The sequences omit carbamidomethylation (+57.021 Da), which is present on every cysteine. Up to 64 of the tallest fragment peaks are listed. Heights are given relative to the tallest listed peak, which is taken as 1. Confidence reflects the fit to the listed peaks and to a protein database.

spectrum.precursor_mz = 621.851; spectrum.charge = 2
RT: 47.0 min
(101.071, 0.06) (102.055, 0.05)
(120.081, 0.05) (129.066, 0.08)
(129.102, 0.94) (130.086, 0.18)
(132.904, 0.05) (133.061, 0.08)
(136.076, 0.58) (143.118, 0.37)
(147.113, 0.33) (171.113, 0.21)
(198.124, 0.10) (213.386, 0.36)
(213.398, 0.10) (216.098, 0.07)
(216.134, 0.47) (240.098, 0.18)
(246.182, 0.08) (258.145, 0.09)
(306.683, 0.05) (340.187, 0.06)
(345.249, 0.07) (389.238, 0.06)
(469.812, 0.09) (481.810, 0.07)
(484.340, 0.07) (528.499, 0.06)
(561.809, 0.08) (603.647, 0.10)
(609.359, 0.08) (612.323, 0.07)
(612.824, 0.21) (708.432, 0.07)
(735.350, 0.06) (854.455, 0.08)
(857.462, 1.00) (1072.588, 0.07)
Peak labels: 857.462 is y7; 129.102 is y1-H2O; 143.118 is a2; 147.113 is y1; 171.113 is b2; 130.086 is y1-NH3; 258.145 is b3; 854.455 is b8; 1072.588 is y9; 389.238 is y3; 340.187 is internal PLE; 102.055 is immonium E
Proposed peptide: GLSKPLEELEK (firm, 99%)
Chemical formula: C55H95N13O19
Theoretical neutral mass: 1241.6867 Da
Intensity explained: 50%
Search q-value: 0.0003
From protein: Nuclear receptor corepressor 2 (Ncor2, Q9WU42)
Organism: Mus musculus
Measured neutral mass: 1241.687 Da
Order not fixed by the main ion series: G1-L2, P5-E8, L9-E10

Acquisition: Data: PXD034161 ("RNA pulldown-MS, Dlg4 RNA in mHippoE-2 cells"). Sample organism: Mus musculus. Protein digestion was performed with trypsin. The instrument in this experiment was Q Exactive HF.